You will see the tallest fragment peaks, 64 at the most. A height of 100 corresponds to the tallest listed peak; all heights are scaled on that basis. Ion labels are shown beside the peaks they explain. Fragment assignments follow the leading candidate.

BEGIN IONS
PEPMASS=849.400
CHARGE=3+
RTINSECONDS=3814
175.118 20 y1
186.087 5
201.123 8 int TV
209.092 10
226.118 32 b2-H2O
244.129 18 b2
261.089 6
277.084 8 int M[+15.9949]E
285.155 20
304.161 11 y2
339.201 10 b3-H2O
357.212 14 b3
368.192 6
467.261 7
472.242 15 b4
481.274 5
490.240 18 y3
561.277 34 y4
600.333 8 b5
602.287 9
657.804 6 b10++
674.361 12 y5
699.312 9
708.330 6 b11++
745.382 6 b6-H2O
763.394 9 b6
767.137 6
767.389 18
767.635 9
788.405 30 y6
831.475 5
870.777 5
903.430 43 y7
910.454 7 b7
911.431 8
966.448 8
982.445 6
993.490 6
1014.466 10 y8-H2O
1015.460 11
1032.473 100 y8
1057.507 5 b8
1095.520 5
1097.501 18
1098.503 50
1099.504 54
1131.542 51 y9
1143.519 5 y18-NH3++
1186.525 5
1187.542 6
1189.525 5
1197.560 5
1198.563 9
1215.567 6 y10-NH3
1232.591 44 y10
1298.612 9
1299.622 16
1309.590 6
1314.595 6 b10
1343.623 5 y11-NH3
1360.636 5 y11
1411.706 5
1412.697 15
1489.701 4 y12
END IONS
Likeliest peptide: DKLDKYFM[+15.9949]EQTVEDNLAWER
Chance of being right: 99%
Mods: oxidation on M8 | Formula: C112H168N28O38S | Explained intensity: 60% | Bond coverage: 18 of 19 | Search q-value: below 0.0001 | Species: Mus musculus | Neutral mass: 2545.178 Da | Stretches of unproven order: D1-K2

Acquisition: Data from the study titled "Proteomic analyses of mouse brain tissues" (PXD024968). The sample was prepared from Mus musculus. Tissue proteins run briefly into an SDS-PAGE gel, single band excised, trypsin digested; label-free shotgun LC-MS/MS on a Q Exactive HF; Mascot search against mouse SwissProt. Digestion was done with trypsin. The measurements used Q Exactive HF as the mass spectrometer and HCD for fragmentation.